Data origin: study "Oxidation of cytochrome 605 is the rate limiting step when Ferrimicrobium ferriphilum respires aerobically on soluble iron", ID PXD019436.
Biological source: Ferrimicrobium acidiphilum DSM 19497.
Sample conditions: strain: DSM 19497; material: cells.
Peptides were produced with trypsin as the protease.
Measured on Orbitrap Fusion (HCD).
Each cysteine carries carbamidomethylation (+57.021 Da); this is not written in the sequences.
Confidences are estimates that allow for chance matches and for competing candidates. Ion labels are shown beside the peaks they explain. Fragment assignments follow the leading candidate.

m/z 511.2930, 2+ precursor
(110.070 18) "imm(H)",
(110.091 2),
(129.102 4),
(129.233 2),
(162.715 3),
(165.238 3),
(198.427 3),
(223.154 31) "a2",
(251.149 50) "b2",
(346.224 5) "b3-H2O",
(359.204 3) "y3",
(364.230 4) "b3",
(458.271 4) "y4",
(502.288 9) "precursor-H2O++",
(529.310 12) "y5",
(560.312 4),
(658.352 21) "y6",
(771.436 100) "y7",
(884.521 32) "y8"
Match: HLLEAVSPR - 99%
Modified residues: none
Molecular formula: C45H76N14O13
Precursor error: -0.2 ppm
Share of listed intensity explained: 93%
Protein's organism: Ferrimicrobium acidiphilum
Observed mass: 1020.571 Da
Residues whose order the peaks leave open: S7-R9